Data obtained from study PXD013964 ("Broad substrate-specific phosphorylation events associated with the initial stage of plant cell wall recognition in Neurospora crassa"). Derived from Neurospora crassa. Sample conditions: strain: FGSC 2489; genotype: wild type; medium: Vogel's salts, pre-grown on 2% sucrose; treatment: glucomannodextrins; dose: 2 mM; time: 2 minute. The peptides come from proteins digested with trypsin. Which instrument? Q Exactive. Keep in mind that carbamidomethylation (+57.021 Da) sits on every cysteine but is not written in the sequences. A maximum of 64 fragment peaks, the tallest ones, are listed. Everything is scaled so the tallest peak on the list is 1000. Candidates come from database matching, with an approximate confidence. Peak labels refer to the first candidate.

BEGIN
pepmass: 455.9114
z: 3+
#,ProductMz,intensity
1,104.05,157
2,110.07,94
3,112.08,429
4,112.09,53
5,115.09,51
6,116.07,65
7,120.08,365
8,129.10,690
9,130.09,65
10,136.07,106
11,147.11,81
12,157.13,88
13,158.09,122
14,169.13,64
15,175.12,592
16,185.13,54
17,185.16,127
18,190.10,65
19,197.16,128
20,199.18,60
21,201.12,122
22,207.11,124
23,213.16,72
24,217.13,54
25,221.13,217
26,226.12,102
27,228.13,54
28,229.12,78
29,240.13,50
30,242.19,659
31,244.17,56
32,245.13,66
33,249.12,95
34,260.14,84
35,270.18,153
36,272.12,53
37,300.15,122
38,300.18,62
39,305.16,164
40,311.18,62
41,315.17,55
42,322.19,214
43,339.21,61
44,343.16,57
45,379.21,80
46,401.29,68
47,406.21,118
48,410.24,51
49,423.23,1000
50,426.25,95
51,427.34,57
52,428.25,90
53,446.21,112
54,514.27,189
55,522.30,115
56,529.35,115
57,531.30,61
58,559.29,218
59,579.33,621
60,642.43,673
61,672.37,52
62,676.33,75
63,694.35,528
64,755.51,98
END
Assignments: 175.12 y1; 322.19 y2; 423.23 y3; 522.30 y4; 579.33 y5; 694.35 y6; 260.14 b2; 446.21 b4; 559.29 b5; 672.37 b6; 158.09 y1-17; 305.16 y2-17; 406.21 y3-17; 676.33 y6-18; 531.30 a5; 201.12 int(VT); 221.13 int(TF-28); 229.12 int(DL); 249.12 int(TF); 272.12 int(DGV); 300.15 int(ADL); 315.17 int(KAD); 428.25 int(KADL); 104.05 imm. M; 112.09 imm. R-17; 120.08 imm. F
Peptide call: MKADLLDGVTFR
Estimated confidence: 98%
Elemental formula: C60H100N16O18S
Calculated monoisotopic mass: 1364.7122 Da
Error: +0.1 ppm
Intensity explained: 51%
Bonds covered: 9 of 11
Taxon: Neurospora crassa